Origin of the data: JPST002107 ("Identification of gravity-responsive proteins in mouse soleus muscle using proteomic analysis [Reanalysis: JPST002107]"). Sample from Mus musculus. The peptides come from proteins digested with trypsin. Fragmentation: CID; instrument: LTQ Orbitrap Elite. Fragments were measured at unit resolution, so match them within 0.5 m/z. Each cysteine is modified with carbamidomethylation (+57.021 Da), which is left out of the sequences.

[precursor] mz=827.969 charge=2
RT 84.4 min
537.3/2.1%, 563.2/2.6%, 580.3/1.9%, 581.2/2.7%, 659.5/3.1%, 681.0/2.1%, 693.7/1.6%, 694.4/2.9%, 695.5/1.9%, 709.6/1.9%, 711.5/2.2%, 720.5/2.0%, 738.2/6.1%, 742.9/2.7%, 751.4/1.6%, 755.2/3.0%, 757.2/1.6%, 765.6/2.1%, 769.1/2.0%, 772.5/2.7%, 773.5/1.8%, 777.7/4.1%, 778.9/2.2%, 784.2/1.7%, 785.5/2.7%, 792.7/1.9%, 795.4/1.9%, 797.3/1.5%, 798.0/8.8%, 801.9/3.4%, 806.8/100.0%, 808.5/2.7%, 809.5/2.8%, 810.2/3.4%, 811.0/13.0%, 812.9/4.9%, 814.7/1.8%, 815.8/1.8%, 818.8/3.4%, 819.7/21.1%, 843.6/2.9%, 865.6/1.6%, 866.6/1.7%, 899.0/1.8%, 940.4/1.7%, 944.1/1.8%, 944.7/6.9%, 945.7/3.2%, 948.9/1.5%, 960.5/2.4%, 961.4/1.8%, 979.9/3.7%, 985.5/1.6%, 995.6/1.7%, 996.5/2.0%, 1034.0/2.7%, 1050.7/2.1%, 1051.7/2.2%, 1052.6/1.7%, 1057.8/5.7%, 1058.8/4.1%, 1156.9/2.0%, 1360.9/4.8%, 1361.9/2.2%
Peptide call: (+43.01)-HGCTVLTALGTILKK, probability 85% or something else, probability 15%
Modifications: carbamylation on the N-terminus
Chemical formula: C72H127N21O21S
Theoretical neutral mass: 1653.9236 Da
Backbone bonds with an ion: 5 of 14
Protein match: Myoglobin (Mb, P04247)
Species: Mus musculus
Measured neutral mass: 1653.923 Da
Annotation:
537.3/2.1% (?), 563.2/2.6% (?), 580.3/1.9% (?), 581.2/2.7% (?), 659.5/3.1% (y6), 681.0/2.1% (?), 693.7/1.6% (?), 694.4/2.9% (?), 695.5/1.9% (?), 709.6/1.9% (?), 711.5/2.2% (?), 720.5/2.0% (?), 738.2/6.1% (?), 742.9/2.7% (?), 751.4/1.6% (?), 755.2/3.0% (?), 757.2/1.6% (?), 765.6/2.1% (?), 769.1/2.0% (?), 772.5/2.7% (y7), 773.5/1.8% (?), 777.7/4.1% (?), 778.9/2.2% (?), 784.2/1.7% (?), 785.5/2.7% (?), 792.7/1.9% (?), 795.4/1.9% (?), 797.3/1.5% (?), 798.0/8.8% (?), 801.9/3.4% (?), 806.8/100.0% (?), 808.5/2.7% (?), 809.5/2.8% (?), 810.2/3.4% (?), 811.0/13.0% (?), 812.9/4.9% (?), 814.7/1.8% (?), 815.8/1.8% (?), 818.8/3.4% (?), 819.7/21.1% (precursor-NH3++), 843.6/2.9% (y8), 865.6/1.6% (?), 866.6/1.7% (?), 899.0/1.8% (?), 940.4/1.7% (?), 944.1/1.8% (?), 944.7/6.9% (y9), 945.7/3.2% (y9 iso1), 948.9/1.5% (?), 960.5/2.4% (?), 961.4/1.8% (?), 979.9/3.7% (?), 985.5/1.6% (?), 995.6/1.7% (?), 996.5/2.0% (b9), 1034.0/2.7% (?), 1050.7/2.1% (?), 1051.7/2.2% (?), 1052.6/1.7% (?), 1057.8/5.7% (y10), 1058.8/4.1% (y10 iso1), 1156.9/2.0% (?), 1360.9/4.8% (?), 1361.9/2.2% (?)